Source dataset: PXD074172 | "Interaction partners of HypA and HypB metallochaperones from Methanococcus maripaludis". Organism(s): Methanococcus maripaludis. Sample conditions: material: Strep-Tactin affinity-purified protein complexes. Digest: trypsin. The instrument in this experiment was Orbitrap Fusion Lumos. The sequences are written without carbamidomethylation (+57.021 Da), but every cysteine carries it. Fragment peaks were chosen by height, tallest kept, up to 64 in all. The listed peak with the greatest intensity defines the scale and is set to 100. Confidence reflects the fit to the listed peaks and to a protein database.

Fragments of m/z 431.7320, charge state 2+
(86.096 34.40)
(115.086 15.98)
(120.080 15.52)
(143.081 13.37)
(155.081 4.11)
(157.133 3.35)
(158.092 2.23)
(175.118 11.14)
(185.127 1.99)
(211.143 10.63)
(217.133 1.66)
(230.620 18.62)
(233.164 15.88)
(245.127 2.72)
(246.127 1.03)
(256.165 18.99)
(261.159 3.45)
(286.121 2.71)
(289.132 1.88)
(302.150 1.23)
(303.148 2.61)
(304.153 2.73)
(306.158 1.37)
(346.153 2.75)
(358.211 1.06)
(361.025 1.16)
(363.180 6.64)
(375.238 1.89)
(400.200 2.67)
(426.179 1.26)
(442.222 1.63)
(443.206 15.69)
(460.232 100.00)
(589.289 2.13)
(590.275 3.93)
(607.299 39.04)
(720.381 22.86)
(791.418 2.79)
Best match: AALFPGMR - 0.99
Modifications: none; Chemical formula: C39H63N11O9S; Mass error: -4.2 ppm; Bonds covered: 7 of 7; Protein match: S-layer protein (TIGR01564 family) (HNP90_001164, A0A7J9PGB5); Protein positions: 235-242; Residues whose order the peaks leave open: none
Assignments: 86.096 L/I immonium, 115.086 a2, 120.080 F immonium, 143.081 b2, 155.081 internal PG, 157.133 internal AL-CO, 158.092 y1-NH3, 175.118 y1, 185.127 internal AL, 217.133 internal FP-CO, 230.620 y4(2+), 233.164 internal LF-CO, 245.127 internal FP, 256.165 b3, 261.159 internal LF, 286.121 internal PGM, 289.132 y2-NH3, 302.150 internal FPG, 304.153 y5(2+), 306.158 y2, 346.153 y3-NH3, 358.211 internal LFP, 363.180 y3, 442.222 y4-H2O, 443.206 y4-NH3, 460.232 y4, 590.275 y5-NH3, 607.299 y5, 720.381 y6, 791.418 y7